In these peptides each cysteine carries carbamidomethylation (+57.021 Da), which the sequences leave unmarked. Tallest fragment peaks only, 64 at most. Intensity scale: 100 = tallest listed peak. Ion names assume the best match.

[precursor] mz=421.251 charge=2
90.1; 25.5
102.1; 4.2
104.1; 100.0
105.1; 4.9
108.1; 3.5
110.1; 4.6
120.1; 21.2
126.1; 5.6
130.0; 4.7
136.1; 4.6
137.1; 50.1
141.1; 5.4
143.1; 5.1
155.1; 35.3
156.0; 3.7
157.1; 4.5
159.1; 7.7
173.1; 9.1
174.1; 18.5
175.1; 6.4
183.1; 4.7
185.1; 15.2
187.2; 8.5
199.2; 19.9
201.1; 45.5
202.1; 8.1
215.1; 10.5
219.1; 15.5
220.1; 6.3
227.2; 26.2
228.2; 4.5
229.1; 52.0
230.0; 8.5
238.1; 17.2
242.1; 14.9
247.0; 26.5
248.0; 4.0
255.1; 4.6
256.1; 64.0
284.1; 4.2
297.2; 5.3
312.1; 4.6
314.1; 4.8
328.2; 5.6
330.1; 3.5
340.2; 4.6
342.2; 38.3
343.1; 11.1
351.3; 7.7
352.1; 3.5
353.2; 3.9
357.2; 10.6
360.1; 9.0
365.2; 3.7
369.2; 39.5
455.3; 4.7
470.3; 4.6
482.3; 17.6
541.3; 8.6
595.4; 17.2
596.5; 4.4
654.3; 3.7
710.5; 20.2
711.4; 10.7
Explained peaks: {"y1": 155.1, "y2": 256.1, "y3": 369.2, "y4": 482.3, "y4++": 242.1, "y5": 595.4, "y6": 710.5, "b2": 247.0, "b3": 360.1, "y1-H2O": 137.1, "y2-H2O": 238.1, "y3-H2O": 351.3, "b3-H2O": 342.2, "b4-H2O": 455.3, "a2": 219.1, "y5 13C": 596.5, "y6 13C": 711.4}
Peptide: MDLLLTK(+8) - almost certain, 99%
Mods: a heavy SILAC label on K7; Formula: C31[13C]6H68N6[15N]2O11S; Calculated monoisotopic mass: 840.4870 Da; Bond coverage: 6 of 6; Protein: SCY1-like protein 2 (SCYL2, Q6P3W7); Location: 433-439; Neutral mass: 840.487 Da

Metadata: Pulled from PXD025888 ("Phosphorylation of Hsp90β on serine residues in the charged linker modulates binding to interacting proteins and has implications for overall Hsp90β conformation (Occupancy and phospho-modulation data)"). The analysed material came from Homo sapiens. Mass spectrometer: Orbitrap Fusion. Fragments were measured at unit resolution, so match them within 0.5 m/z.